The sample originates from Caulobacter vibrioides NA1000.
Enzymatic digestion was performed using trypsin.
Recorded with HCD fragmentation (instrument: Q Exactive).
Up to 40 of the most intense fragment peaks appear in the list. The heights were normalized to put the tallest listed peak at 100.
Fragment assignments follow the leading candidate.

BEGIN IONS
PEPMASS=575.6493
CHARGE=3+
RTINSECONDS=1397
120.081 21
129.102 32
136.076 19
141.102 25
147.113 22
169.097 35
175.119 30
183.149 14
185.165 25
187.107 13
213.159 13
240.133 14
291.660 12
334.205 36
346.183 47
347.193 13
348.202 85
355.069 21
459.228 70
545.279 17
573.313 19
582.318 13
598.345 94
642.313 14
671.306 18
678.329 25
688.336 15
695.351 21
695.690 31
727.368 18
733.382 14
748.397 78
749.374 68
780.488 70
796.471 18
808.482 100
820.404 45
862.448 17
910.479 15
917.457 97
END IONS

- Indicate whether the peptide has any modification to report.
  No.

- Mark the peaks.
  129.102 y1-18; 141.102 internal PA-28; 147.113 y1; 169.097 internal PA; 240.133 internal PAA; 347.193 y3; 348.202 b6^2+; 459.228 y9^2+; 598.345 b5; 678.329 y6; 749.374 y7; 780.488 a7; 808.482 b7; 820.404 y8; 917.457 y9

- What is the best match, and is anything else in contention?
  WRAALPIPAATTEAEK
Confidence: secure, 99%

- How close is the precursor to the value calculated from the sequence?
  The theoretical m/z is 575.6492, which gives an error of +0.2 ppm.

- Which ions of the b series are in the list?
  b5, b6 and b7.

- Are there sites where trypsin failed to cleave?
  Number missed: 1, directly after R2.

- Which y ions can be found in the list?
  y1, y3, y6, y7, y8 and y9.